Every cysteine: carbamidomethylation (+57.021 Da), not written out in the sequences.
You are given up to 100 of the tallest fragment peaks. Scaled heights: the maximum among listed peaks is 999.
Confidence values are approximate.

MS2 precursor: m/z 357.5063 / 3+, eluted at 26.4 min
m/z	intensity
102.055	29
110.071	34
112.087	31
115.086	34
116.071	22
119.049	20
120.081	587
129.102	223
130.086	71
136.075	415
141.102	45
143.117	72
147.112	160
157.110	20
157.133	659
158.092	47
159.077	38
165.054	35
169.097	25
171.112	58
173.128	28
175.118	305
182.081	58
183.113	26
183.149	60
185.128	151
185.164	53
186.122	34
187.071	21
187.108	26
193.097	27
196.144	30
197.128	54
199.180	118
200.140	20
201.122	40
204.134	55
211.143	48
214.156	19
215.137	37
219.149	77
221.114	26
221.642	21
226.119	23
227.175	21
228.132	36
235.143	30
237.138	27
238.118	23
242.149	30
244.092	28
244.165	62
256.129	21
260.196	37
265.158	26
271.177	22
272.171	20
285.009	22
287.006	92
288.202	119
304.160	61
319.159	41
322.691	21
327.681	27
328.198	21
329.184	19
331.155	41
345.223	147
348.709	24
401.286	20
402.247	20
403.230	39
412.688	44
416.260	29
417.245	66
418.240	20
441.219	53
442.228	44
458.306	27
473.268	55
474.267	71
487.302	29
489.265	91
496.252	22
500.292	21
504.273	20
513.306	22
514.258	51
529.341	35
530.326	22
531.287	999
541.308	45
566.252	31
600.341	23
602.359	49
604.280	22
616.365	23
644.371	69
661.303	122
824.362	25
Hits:
  FVYGYHER (90%)
Mods: none | Share of listed intensity explained: 27% | Bonds covered: 6 of 7 | Measured neutral mass: 1069.497 Da
Assigned peaks:
m/z 102.055: imm E
m/z 110.071: imm H
m/z 112.087: imm R-NH3
m/z 120.081: imm F
m/z 136.075: imm Y
m/z 157.110: y(1)-H2O
m/z 158.092: y(1)-NH3
m/z 175.118: y(1)
m/z 219.149: a(2)
m/z 221.114: y(3)++
m/z 304.160: y(2)
m/z 331.155: y(5)++
m/z 412.688: y(6)++
m/z 441.219: y(3)
m/z 604.280: y(4)
m/z 661.303: y(5)
m/z 824.362: y(6)

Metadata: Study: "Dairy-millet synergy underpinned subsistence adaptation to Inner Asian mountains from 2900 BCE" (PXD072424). Conditions of this sample: organism: Homo sapiens; material: dental calculus; extract: EDTA demineralization, FASP tryptic digest. The protein sample was treated with trypsin for digestion. Source instrument: Q Exactive HF.